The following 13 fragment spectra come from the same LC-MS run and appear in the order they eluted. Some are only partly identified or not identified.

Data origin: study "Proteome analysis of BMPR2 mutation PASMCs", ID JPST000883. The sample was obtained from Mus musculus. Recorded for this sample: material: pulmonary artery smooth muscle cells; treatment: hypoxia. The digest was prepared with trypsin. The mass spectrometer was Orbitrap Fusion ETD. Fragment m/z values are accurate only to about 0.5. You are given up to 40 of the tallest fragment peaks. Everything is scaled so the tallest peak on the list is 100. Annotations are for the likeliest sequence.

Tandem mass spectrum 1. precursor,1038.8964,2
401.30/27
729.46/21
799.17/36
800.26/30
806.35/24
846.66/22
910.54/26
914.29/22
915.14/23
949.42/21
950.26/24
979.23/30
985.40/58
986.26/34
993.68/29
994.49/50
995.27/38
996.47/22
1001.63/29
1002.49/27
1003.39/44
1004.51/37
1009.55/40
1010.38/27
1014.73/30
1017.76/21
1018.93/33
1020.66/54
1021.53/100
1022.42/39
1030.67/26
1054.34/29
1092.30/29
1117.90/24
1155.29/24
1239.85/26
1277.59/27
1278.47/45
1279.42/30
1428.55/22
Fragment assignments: y_6 at 799.17, y_7 +D at 914.29, y_8 +A at 985.40, b_9 at 1021.53, b_10 +A at 1092.30, b_12 +AD at 1278.47, b_17²⁺ at 994.49, b_9-H2O at 1003.39, precursor-NH3²⁺ at 1030.67, y_8+i at 986.26, b_9+i at 1022.42, b_12+i at 1279.42
Putative peptide: C[Carbamidomethyl]AQGC[Carbamidomethyl]VC[Carbamidomethyl]KGAADKC[Carbamidomethyl]TC[Carbamidomethyl]C[Carbamidomethyl]A
Conf.: very likely
Mods: carbamidomethylation on C1, carbamidomethylation on C5, carbamidomethylation on C7, carbamidomethylation on C14, carbamidomethylation on C16 and carbamidomethylation on C17; Precursor mass error: +0.4 ppm; Protein match: Metallothionein-1 (Mt1, P02802); Observed mass: 2075.778 Da; Residues the ladder does not order: C1-G9, K13-C17

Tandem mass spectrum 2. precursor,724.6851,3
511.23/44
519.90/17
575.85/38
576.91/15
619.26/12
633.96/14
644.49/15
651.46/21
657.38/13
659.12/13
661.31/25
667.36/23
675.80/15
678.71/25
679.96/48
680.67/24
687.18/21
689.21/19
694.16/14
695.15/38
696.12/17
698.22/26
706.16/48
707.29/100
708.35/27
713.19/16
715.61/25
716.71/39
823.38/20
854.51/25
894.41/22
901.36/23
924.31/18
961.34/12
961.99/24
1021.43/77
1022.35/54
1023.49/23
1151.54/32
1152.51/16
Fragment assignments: y_5 at 695.15, y_6 +Q at 823.38, y_7 +T at 924.31, y_8 +P at 1021.43, y_8²⁺ at 511.23, y_14²⁺ at 854.51, y_16²⁺ +VD at 961.34, y_17³⁺ +H at 687.18, b_8 at 894.41, b_10 +EK at 1151.54, b_12²⁺ +PT at 675.80, b_6-NH3 at 661.31, y_5+i at 696.12, y_8+i at 1022.35, b_10+i at 1152.51
Putative peptide: IHVDRGSEEKPTQENNYR
Conf.: near certain
Mods: none; Precursor mass error: -1.0 ppm; Protein match: Sodium-dependent phosphate transporter 2 (Slc20a2, Q80UP8); Observed mass: 2171.033 Da; Residues the ladder does not order: V3-D4, R5-E8, E9-K10, E14-R18

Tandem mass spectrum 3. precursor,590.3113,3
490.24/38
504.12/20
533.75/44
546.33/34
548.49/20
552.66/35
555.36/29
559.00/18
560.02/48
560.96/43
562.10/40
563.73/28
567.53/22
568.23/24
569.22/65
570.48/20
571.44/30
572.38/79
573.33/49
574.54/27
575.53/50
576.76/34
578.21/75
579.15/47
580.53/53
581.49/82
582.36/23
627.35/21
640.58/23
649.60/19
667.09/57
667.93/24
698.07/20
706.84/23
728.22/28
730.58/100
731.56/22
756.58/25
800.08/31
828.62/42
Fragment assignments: y_6 at 490.24, y_7 +H at 627.35, y_15²⁺ at 728.22, y_16²⁺ +G at 756.58, y_17²⁺ +S at 800.08, y_18²⁺ +G at 828.62, b_13²⁺ at 640.58
Putative peptide: IGSGGVFRAPSIHGGSGGR
Conf.: very likely
Mods: none; Precursor mass error: -0.4 ppm; Protein match: Keratin, type I cytoskeletal 19 (Krt19, P19001); Observed mass: 1767.912 Da; Residues the ladder does not order: G5-I12, G14-R19

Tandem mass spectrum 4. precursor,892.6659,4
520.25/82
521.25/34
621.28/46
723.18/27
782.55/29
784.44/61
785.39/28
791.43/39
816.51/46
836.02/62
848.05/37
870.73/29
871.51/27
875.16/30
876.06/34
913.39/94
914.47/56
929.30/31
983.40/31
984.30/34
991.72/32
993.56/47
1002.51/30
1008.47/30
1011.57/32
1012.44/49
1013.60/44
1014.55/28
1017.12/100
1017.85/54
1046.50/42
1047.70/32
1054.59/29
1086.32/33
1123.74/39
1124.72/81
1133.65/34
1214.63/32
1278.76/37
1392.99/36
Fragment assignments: y_4 at 520.25, y_5 +T at 621.28, y_6 +Y at 784.44, y_7 +E at 913.39, y_8 +V at 1012.44, y_30³⁺ at 1123.74, b_15²⁺ at 782.55, b_23²⁺ at 1214.63, b_24²⁺ +Q at 1278.76, b_26²⁺ +VE at 1392.99, y_4+i at 521.25, y_6+i at 785.39, y_7+i at 914.47
Putative peptide: AQITNPSGASTEC[Carbamidomethyl]FVKDNADGTYQVEYTPFEK
Conf.: very likely
Mods: carbamidomethylation on C13; Precursor mass error: +5.5 ppm; Protein match: Filamin-B (Flnb, Q80X90); Observed mass: 3566.634 Da; Residues the ladder does not order: A1-Q2, I3-V15, K16-Y23, P29-K32

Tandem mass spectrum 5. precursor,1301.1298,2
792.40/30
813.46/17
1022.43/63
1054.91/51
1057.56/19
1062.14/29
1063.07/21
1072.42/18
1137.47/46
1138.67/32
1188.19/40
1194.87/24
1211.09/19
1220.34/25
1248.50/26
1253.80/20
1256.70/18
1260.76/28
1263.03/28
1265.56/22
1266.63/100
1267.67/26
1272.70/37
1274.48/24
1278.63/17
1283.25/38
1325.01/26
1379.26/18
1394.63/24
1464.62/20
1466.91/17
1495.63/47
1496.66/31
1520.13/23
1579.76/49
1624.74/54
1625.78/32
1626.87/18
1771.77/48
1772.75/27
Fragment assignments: y_7 at 792.40, y_9 +MV at 1022.43, y_10 +D at 1137.47, y_11 +E at 1266.63, y_12 +K at 1394.63, y_13 +T at 1495.63, y_14 +E at 1624.74, y_15 +F at 1771.77, y_18²⁺ +LND at 1057.56, y_20²⁺ +FN at 1188.19, b_12 at 1464.62, b_13 +D at 1579.76, y_11-H2O at 1248.50, b_7-NH3 at 813.46, y_11+i at 1267.67, y_13+i at 1496.66, y_14+i at 1625.78, y_15+i at 1772.75
Putative peptide: IIFNLNDFETKEDMVQATSETR
Conf.: very likely
Mods: none; Precursor mass error: +0.9 ppm; Protein match: Integrin alpha-2 (Itga2, Q62469); Observed mass: 2600.245 Da; Residues the ladder does not order: F3-N4, L5-D7, M14-V15, Q16-R22

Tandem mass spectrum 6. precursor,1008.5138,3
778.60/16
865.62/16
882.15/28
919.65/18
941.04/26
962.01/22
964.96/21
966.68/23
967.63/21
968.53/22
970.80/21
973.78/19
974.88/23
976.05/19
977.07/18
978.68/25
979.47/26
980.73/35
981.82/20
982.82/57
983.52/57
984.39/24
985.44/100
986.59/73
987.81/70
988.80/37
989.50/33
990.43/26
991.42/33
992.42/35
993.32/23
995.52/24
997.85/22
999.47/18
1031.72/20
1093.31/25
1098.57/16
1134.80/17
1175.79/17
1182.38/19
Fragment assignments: y_8 at 985.44, y_9 +I at 1098.57, b_15²⁺ at 882.15, b_20²⁺ or y_19-H2O²⁺ at 1175.79, y_8+i at 986.59
Putative peptide: AMSRPILYSNWLSKDYIPVDQEELR
Conf.: toss-up
Observed mass: 3022.520 Da

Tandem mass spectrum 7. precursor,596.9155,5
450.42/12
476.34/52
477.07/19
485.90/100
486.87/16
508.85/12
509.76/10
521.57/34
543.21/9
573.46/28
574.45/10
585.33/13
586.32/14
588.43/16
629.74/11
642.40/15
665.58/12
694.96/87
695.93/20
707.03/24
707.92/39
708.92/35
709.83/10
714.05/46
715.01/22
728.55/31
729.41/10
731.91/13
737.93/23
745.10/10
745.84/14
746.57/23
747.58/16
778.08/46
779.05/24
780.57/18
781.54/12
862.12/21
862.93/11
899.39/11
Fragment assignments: y_9²⁺ at 573.46, y_12²⁺ +PAL at 714.05, y_12³⁺ at 476.34, y_18³⁺ at 694.96, b_4 at 543.21, b_5 +V at 642.40, b_7 +QE at 899.39, b_7²⁺ at 450.42, b_12²⁺ at 728.55, b_13²⁺ +V at 778.08, b_15²⁺ +PA at 862.12, y_11²⁺ or y_5 at 665.58
Putative peptide: KDIWVQEPESKDVPALEITHTFLER
Conf.: very likely
Mods: none; Precursor mass error: +2.3 ppm; Protein match: Amine oxidase [flavin-containing] A (Maoa, Q64133); Observed mass: 2979.541 Da; Residues the ladder does not order: K1-W4, Q6-E7, P8-D12, P14-A15, E17-R25

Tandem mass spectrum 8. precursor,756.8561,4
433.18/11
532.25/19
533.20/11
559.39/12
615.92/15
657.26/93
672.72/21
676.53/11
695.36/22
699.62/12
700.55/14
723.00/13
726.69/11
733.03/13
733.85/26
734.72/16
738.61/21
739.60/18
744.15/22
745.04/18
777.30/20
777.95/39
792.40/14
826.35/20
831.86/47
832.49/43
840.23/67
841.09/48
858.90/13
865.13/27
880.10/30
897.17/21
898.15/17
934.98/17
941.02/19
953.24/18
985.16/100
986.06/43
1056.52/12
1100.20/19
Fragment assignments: y_11²⁺ at 676.53, y_14²⁺ +DEY at 880.10, y_16²⁺ +PI at 985.16, y_16³⁺ at 657.26, y_18²⁺ +TE at 1100.20, y_18³⁺ at 733.85, y_20³⁺ +YM at 831.86, y_23³⁺ +EVV at 941.02, b_4 at 433.18, b_5 +V at 532.25, b_6 +Y at 695.36, b_7 +M at 826.35, b_9 +TE at 1056.52
Putative peptide: GFEVVYMTEPIDEYC[Carbamidomethyl]VQQLKEFDGK
Conf.: very likely
Mods: carbamidomethylation on C15; Precursor mass error: +0.7 ppm; Protein match: Heat shock protein HSP 90-beta (Hsp90ab1, P11499); Observed mass: 3023.395 Da; Residues the ladder does not order: G1-F2, E3-V4, T8-E9, P10-I11, D12-Y14, C15-K25

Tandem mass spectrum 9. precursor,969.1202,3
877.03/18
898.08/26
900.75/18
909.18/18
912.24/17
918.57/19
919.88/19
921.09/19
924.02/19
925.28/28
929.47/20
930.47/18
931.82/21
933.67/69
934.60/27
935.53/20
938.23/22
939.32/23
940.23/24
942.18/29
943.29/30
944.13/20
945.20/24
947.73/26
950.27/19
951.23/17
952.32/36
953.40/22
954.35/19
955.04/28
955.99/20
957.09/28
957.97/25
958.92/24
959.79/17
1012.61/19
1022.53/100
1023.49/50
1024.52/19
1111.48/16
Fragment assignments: y_10 at 1022.53, y_18²⁺ at 898.08, b_9 at 1111.48, b_17-H2O²⁺ at 933.67, y_10+i at 1023.49
Putative peptide: GTWYNMQMVSVDSLGTLPSPSSASSFR
Conf.: toss-up
Observed mass: 2904.339 Da

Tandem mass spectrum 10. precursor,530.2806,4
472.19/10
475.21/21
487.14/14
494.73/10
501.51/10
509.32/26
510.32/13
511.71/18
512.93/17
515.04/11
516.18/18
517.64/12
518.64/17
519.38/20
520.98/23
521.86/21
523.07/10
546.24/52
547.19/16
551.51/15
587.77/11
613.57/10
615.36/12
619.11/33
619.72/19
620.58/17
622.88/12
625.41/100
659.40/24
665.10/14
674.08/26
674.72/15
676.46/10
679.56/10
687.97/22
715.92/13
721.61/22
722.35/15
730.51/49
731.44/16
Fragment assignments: y_4 at 475.21, y_5 +A at 546.24, y_6 +L at 659.40, y_9²⁺ +MNL at 509.32, y_11²⁺ +NL at 622.88, b_9²⁺ at 494.73, b_10²⁺ +L at 551.51, b_13²⁺ +MNL at 730.51, y_5+i at 547.19
Putative peptide: EKFSPLTANLMNLLAENGR
Conf.: very likely
Mods: none; Precursor mass error: -0.3 ppm; Protein match: ATP synthase peripheral stalk subunit OSCP, mitochondrial (Atp5po, Q9DB20); Observed mass: 2117.093 Da; Residues the ladder does not order: E1-A8, M11-L13, E16-R19

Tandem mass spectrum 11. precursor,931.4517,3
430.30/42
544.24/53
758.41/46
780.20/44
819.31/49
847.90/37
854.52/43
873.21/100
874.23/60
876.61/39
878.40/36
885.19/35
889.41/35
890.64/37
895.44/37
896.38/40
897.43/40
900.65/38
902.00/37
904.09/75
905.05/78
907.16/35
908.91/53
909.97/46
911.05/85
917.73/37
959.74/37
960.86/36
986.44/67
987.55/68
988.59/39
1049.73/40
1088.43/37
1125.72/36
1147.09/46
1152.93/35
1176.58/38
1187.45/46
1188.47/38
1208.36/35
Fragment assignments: y_4 at 430.30, y_5 +N at 544.24, y_7 +DV at 758.41, y_9 +LD at 986.44, y_18²⁺ at 987.55, b_7 at 819.31, b_10 +PTA at 1088.43, b_11 +V at 1187.45, b_15²⁺ at 854.52, b_16²⁺ +V at 904.09, b_11+i at 1188.47
Putative peptide: SEASEWEPTAVYFPLVLDDVNPSAR
Conf.: very likely
Mods: none; Precursor mass error: -0.3 ppm; Protein match: Discoidin domain-containing receptor 2 (Ddr2, Q62371); Observed mass: 2791.333 Da; Residues the ladder does not order: S1-E7, P8-A10, Y12-L15, L17-D18, D19-V20, P22-R25

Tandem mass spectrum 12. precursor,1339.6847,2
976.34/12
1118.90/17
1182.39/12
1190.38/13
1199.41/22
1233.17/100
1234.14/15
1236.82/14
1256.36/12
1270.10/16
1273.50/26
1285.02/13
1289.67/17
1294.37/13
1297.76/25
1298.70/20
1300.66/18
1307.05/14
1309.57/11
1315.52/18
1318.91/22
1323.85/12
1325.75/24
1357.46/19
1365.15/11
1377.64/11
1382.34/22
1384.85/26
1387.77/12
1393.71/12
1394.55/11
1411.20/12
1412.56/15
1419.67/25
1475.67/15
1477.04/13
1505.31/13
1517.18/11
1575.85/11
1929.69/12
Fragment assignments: y_12 at 1387.77, y_14 +TS at 1575.85, b_11-H2O or y_11 at 1273.50
Putative peptide: [Acetyl]-TSFQEVQLQTSNFAHVIFQNVAK
Conf.: toss-up
Observed mass: 2677.355 Da

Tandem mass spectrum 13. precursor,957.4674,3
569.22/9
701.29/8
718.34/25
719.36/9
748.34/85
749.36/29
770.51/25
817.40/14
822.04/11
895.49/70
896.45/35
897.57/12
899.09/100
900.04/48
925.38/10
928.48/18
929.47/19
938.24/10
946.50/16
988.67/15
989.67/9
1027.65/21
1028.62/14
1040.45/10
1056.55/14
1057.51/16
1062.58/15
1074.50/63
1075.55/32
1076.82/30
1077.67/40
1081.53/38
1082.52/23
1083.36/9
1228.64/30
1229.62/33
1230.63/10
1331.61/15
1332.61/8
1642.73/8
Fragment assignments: y_6 at 748.34, y_7 +F at 895.49, y_8 +W at 1081.53, y_9 +F at 1228.64, y_12²⁺ +PDV at 770.51, y_14²⁺ +PC[Carbamidomethyl] at 899.09, y_16²⁺ +EQ at 1027.65, y_17²⁺ +V at 1076.82, b_6 at 718.34, b_7 +V at 817.40, b_8 +E at 946.50, b_9 +Q at 1074.50, b_11 +PC[Carbamidomethyl] at 1331.61, b_14 +PDV at 1642.73, b_14²⁺ at 822.04, b_16²⁺ +FW at 988.67, b_6-NH3 at 701.29, b_8-H2O at 928.48, b_8-NH3 at 929.47, b_9-H2O at 1056.55, b_9-NH3 at 1057.51, b_6+i at 719.36, y_6+i at 749.36, y_7+i at 896.45, b_9+i at 1075.55, y_8+i at 1082.52, b_11+i at 1332.61
Putative peptide: IFTENIVEQPC[Carbamidomethyl]PDVFWFPIFSER
Conf.: very likely
Mods: carbamidomethylation on C11; Precursor mass error: +0.6 ppm; Protein match: Procollagen-lysine,2-oxoglutarate 5-dioxygenase 2 (Plod2, Q9R0B9); Observed mass: 2869.380 Da; Residues the ladder does not order: I1-I6, P10-C11, P12-V14, P18-R23